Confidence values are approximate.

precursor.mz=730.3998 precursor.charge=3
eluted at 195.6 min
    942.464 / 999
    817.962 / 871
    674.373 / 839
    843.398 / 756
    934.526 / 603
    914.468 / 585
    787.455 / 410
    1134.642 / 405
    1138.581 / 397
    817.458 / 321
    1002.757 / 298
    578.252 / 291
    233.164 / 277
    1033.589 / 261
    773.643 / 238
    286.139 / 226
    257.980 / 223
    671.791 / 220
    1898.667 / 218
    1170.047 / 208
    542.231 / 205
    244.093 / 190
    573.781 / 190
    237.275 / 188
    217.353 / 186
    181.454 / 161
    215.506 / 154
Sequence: LGANEAPPAVITVFLGDLLEK + a sodium ion in place of a proton (+21.982 Da) (site open)
Estimated probability: 40%
Assigned peaks: y6 at 674.373 | y7 at 787.455 | y8 at 934.526 | y9 at 1033.589 | y10 at 1134.642 | b6 at 578.252 | b9 at 843.398 | b10 at 942.464 | b12-H2O at 1138.581 | a10 at 914.468 | internal-LGD at 286.139

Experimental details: Organism of origin: Chlorobaculum tepidum TLS. Recorded for this sample: material: whole cell lysate; time: 40 hours post incubation. Cleavage enzyme: trypsin. Method used for fragmentation: HCD.